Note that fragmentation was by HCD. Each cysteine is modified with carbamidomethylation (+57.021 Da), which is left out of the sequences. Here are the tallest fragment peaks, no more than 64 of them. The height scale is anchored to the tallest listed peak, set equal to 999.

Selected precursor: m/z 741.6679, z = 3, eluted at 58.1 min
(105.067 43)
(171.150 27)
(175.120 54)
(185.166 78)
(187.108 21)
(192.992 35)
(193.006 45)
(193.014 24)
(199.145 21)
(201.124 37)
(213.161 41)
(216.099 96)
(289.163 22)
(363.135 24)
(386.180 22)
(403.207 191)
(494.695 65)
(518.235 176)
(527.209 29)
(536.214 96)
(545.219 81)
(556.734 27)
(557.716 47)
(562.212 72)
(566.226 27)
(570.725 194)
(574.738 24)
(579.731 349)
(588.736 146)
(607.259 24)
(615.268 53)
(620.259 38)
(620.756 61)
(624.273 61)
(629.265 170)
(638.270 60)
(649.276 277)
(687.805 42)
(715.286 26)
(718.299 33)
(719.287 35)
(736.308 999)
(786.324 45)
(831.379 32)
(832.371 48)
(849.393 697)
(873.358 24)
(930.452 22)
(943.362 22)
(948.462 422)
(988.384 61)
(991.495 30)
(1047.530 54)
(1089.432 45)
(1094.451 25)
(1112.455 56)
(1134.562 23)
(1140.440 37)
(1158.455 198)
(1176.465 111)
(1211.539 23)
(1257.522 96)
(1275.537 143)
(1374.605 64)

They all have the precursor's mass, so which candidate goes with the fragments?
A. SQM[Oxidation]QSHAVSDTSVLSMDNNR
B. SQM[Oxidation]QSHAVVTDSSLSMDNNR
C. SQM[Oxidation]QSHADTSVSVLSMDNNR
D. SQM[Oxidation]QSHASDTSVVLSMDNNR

Option D.

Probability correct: 0.99
Interpreted peaks: 736.308 is y6+; 849.393 is y7+; 948.462 is y8+; 579.731 is b11-H2O++; 649.276 is y5+; 1158.455 is b11-H2O+; 403.207 is y3+; 518.235 is y4+; 629.265 is b12-H2O++; 588.736 is b11++; 1275.537 is b12+; 1176.465 is b11+; 216.099 is b2+; 536.214 is b10-H2O++; 1257.522 is b12-H2O+; 545.219 is b10++; 185.166 is VL-CO internal; 494.695 is b9++; 1374.605 is b13+; 988.384 is b9+; 638.270 is b12++; 175.120 is y1+; 1047.530 is y9+; 832.371 is y7-NH3+; 1089.432 is b10+; 786.324 is b7+; 687.805 is b13++; 213.161 is VL internal; 201.124 is LS internal; 719.287 is y6-NH3+; 718.299 is y6-H2O+; 831.379 is y7-H2O+; 171.150 is VV-CO internal; 715.286 is b6+; 363.135 is b3+; 873.358 is b8+; 1211.539 is b12-CH4SO+; 1134.562 is y10+; 386.180 is y3-NH3+; 289.163 is y2+; 930.452 is y8-H2O+; 199.145 is VV internal; 187.108 is SV internal